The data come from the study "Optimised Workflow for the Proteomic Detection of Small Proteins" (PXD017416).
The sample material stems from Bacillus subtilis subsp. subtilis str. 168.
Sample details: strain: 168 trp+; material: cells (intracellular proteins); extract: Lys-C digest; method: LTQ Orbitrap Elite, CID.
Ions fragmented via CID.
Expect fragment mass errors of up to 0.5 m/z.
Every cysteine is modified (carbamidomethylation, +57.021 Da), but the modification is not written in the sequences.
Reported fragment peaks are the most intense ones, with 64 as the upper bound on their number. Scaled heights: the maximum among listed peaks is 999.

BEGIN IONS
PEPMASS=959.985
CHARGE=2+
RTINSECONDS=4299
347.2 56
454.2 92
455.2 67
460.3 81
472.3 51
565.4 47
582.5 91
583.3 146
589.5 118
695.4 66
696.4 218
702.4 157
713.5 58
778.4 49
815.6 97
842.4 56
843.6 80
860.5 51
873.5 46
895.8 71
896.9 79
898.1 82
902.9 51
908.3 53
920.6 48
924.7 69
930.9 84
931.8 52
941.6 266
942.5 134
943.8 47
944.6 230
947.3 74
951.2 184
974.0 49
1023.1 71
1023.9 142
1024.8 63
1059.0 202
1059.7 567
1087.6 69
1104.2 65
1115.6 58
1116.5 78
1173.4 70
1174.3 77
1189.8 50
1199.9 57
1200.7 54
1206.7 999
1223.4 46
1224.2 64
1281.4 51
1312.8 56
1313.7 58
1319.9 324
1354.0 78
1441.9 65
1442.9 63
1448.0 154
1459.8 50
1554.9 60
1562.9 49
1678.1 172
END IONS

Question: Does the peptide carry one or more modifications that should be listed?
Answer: No, nothing to report.

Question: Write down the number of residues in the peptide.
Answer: It contains 16 residues.

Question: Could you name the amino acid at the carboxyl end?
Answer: That is lysine (K).

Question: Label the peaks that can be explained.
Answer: [(347.2, "y3"), (460.3, "y4"), (589.5, "y5"), (702.4, "y6"), (815.6, "y7"), (944.6, "y8"), (1059.7, "y9"), (1206.7, "y10"), (1319.9, "y11"), (1448.0, "y12"), (1562.9, "y13"), (1678.1, "y14"), (472.3, "b4"), (713.5, "b6"), (860.5, "b7"), (1459.8, "b12"), (454.2, "b4-18"), (582.5, "b5-18"), (583.3, "b5-17"), (695.4, "b6-18"), (696.4, "b6-17"), (843.6, "b7-17"), (1087.6, "b9-17"), (1312.8, "b11-18"), (1313.7, "b11-17"), (1441.9, "b12-18"), (1554.9, "b13-18"), (951.2, "precursor-18^2")]

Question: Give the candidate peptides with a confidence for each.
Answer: QIDDQIFDELLELAEK
Estimated confidence: almost certain, 99%
Next best: none

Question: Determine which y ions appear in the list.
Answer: y3, y4, y5, y6, y7, y8, y9, y10, y11, y12, y13 and y14.

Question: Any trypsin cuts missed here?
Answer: Zero.

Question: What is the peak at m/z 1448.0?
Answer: The m/z 1448.0 peak is y12, meaning the last 12 residues (QIFDELLELAEK), charge 1+.

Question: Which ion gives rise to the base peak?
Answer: The ion y10 accounts for m/z 1206.7: the last 10 residues (FDELLELAEK), charge 1+.